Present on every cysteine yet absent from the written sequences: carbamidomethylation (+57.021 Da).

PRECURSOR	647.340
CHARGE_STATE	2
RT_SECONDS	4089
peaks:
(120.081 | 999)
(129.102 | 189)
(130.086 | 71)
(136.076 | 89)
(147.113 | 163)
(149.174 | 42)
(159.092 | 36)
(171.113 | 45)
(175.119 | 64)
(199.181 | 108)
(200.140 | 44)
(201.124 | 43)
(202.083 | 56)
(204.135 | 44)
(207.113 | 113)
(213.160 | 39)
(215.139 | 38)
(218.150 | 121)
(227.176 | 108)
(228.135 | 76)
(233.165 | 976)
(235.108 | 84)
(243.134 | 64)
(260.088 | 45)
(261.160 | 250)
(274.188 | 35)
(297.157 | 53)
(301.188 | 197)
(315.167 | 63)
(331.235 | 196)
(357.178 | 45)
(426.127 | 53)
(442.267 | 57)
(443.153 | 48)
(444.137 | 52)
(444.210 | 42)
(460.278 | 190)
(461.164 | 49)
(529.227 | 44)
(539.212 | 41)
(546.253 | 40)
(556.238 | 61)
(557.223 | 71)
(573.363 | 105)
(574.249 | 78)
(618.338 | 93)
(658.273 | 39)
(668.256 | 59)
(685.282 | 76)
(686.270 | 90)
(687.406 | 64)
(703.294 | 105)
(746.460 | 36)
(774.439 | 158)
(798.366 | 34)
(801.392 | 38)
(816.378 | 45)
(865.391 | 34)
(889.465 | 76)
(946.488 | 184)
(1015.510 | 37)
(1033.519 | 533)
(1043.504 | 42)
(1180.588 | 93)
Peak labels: 120.081: immonium F, 129.102: y1-H2O, 130.086: y1-NH3, 147.113: y1, 200.140: y2-H2O, 201.124: y2-NH3, 202.083: int(SN), 207.113: int(FS-CO), 215.139: int(LE-CO), 218.150: y2, 228.135: int(NL), 233.165: a2, 235.108: int(FS), 243.134: int(LE), 260.088: int(SGN[Deamidated]), 261.160: b2, 297.157: int(SNL-H2O), 315.167: int(SNL), 331.235: y3, 357.178: int(NLE), 442.267: y4-H2O, 444.210: int(SNLE), 460.278: y4, 573.363: y5, 687.406: y6, 774.439: y7, 889.465: y8, 946.488: y9, 1015.510: y10-H2O, 1033.519: y10, 1180.588: y11
Proposed peptide: IFSGN[Deamidated]SNLELAK
Confidence: 99%
Mods: deamidation on N5
Backbone bonds with an ion: 11 of 11
Species: Fusobacterium nucleatum
Order not fixed by the main ion series: none

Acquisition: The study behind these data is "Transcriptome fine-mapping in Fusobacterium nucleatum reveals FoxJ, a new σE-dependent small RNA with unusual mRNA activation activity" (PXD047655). The specimen is from Fusobacterium nucleatum subsp. nucleatum ATCC 23726. Experimental condition: strain: ATCC 23726; material: cells; genome: NZ_CP028109.1. Protease used: trypsin. Fragment spectra were generated by HCD and measured on Orbitrap Fusion.